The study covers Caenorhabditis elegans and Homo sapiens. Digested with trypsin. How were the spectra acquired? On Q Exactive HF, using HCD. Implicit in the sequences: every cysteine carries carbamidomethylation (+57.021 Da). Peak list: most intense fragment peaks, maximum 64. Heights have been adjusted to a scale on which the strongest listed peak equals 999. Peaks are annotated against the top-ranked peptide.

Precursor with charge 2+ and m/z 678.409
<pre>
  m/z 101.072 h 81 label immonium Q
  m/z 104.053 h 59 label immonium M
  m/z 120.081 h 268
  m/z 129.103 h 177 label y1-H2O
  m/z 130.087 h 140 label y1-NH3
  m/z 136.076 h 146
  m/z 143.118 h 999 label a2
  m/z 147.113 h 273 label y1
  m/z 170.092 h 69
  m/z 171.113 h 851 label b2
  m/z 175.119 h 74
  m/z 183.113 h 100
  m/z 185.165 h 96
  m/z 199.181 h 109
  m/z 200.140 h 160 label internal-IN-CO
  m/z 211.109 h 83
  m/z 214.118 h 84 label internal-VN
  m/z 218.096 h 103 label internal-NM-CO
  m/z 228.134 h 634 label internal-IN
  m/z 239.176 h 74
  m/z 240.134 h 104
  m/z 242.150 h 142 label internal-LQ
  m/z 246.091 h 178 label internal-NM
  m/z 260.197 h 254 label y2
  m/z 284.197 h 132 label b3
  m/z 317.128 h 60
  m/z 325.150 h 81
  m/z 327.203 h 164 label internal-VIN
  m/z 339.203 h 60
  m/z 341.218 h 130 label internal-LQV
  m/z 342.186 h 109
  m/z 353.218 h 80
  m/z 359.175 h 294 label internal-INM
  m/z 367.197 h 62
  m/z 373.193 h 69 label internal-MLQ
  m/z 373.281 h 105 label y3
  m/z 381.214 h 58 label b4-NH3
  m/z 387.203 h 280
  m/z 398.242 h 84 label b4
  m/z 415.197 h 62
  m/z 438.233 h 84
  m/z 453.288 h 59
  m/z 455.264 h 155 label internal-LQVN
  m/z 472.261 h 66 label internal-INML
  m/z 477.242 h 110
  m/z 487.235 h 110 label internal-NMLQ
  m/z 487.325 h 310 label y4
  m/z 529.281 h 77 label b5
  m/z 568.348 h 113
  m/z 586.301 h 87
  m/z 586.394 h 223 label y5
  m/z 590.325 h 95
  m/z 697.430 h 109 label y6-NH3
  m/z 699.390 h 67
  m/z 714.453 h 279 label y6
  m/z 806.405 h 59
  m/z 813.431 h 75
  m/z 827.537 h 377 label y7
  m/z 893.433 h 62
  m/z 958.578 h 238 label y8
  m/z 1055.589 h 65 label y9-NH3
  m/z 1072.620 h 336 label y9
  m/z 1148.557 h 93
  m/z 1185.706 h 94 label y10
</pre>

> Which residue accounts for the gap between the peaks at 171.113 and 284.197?
A gap of 113.084 fits leucine or isoleucine (L/I), residue mass 113.084.

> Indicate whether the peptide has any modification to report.
No, none.

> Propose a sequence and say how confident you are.
AVINMLQVNILK
Estimated probability: 99%

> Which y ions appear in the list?
y1, y2, y3, y4, y5, y6, y7, y8, y9 and y10.